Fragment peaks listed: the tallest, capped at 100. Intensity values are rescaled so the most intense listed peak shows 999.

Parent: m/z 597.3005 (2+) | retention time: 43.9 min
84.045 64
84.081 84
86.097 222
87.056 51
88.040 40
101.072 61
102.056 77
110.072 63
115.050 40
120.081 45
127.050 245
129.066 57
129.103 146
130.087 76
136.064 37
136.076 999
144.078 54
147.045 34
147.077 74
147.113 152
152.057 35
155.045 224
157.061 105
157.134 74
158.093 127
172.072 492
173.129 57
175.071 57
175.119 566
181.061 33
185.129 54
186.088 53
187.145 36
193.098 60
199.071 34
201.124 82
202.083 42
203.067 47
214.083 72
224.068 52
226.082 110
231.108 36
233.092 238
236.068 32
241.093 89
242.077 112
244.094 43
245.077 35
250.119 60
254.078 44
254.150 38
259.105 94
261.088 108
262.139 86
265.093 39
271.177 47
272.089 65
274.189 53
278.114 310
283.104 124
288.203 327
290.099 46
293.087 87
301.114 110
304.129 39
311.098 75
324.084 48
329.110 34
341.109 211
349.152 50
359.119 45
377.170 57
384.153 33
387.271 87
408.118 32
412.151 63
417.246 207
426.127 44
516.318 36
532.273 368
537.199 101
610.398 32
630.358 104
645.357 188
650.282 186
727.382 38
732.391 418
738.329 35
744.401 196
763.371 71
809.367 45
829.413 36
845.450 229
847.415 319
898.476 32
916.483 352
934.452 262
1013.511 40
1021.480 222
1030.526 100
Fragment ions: y1 +R = 175.119, y2 +V = 274.189, y3 +L = 387.271, y4 +E = 516.318, y5 +N = 630.358, y6 +N = 744.401, y7 +T = 845.450, y8 +A = 916.483, y9 +N = 1030.526, b2 +YN = 278.114, b3 +A = 349.152, y1-NH3 = 158.093, y6-NH3 = 727.382, y8-H2O = 898.476, y9-NH3 = 1013.511, b2-NH3 = 261.088, a2 = 250.119, imm(E-H2O) = 84.045, imm(L/I) = 86.097, imm(N) = 87.056, imm(E) = 102.056, imm(Y) = 136.076
Peptide: YNATNNELVR
ID confidence: 99%
Mods: none
Precursor error: +2.3 ppm
Backbone bonds with an ion: 9 of 9
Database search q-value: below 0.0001
Protein's organism: Caenorhabditis elegans
Order not fixed by the main ion series: none
Likely also present: GNSSDSIDEIR/2 at m/z 596.78, with b2 = 172.072, b3 = 259.105, y2 = 288.203, y3 = 417.246, y4 = 532.273, y5 = 645.357, y6 = 732.391, y7 = 847.415, y8 = 934.452, y9 = 1021.480

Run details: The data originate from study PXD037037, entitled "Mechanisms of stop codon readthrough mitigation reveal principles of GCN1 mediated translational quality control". The study covers Caenorhabditis elegans and Homo sapiens. The protein sample was treated with trypsin for digestion. Measured on Q Exactive HF (HCD).